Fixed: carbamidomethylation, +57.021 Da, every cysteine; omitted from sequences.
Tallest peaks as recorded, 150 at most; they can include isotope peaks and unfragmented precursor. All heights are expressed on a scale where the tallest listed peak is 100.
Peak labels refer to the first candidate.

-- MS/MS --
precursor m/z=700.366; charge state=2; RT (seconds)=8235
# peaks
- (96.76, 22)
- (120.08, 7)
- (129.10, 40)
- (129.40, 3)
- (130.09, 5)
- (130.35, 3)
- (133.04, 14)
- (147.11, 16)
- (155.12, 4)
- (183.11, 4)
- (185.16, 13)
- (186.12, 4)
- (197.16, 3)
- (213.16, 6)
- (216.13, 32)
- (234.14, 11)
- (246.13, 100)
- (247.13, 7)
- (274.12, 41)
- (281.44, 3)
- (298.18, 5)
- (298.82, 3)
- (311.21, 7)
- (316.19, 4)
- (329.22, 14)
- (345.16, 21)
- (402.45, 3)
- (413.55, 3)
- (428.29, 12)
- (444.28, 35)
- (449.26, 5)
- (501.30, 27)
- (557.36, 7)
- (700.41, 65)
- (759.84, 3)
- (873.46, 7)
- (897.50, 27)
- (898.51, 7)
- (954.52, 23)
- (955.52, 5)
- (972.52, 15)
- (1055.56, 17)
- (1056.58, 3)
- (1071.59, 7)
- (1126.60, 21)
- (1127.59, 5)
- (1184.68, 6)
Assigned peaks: y1 at 147.11; y5 at 501.30; y9 at 897.50; y9^2 at 449.26; y10 at 954.52; y11 at 1055.56; y12 at 1126.60; b2 at 274.12; b3 at 345.16; y1-H2O at 129.10; y1-NH3 at 130.09; y3-NH3 at 316.19; a1 at 133.04; a2 at 246.13; a2 M+1 at 247.13; y9 M+1 at 898.51; y10 M+1 at 955.52; y11 M+1 at 1056.58; y12 M+1 at 1127.59
Sequences that fit: {"CIATGPGIEPASVK": "good"}
Mods: only the fixed ones
Formula: C60H102N16O20S
Calculated monoisotopic mass: 1398.7177 Da
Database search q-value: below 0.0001
Residues the ladder does not order: C1-I2, P6-E9, P10-V13
Probable second peptide in the scan: SKLVVNSDIPLSK, 2+, precursor 700.41. Ions: b2 at 216.13; y2 at 234.14; b3 at 329.22; b4 at 428.29; y4 at 444.28; y5 at 557.36

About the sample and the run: The specimen is from Trichoplax sp. H2. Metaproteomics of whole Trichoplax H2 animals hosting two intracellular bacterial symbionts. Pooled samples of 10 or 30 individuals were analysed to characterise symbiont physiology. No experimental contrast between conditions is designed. Proteins were cut into peptides with trypsin. Acquisition details: instrument Q Exactive, fragmentation HCD.